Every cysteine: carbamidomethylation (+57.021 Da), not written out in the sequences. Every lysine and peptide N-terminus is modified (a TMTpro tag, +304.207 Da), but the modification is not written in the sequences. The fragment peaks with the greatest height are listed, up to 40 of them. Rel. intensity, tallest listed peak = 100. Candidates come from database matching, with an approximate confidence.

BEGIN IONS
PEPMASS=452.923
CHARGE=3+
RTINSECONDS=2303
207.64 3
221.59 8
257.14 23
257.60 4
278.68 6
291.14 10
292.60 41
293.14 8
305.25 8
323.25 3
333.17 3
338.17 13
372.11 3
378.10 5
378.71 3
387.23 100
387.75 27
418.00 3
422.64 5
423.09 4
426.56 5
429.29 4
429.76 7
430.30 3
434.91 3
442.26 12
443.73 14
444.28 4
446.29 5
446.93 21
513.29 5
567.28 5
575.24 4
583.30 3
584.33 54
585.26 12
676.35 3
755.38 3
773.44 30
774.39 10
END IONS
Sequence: HAAPTELSAR
Reliability: 0.99
Elemental formula: C52[13C]7H98N16[15N]2O18; Calculated mass: 1355.7482 Da; Bond coverage: 7 of 9; Protein: DUF3263 domain-containing protein (KY5_3678c, A0A291QB14); Position in protein: 11-20; Measured neutral mass: 1355.747 Da; Residues whose order the peaks leave open: S8-R10
Marked peaks: 387.23 = y7++; 584.33 = b3+; 292.60 = b3++; 773.44 = y7+; 257.14 = b2++; 446.93 = precursor-H2O+++; 585.26 = b3+ 13C; 442.26 = b1+; 774.39 = y7+ 13C; 221.59 = b1++; 513.29 = b2+; 446.29 = y4+; 422.64 = y8++; 575.24 = y5+; 755.38 = y7-H2O+; 676.35 = y6+; 333.17 = y3+

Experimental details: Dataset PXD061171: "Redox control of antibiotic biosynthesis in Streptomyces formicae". The biological material was derived from Streptomyces formicae. Digest: trypsin. Mass spectrometer: Orbitrap Eclipse. Fragmentation method: CID. The fragment scans are low resolution (about ±0.5 m/z).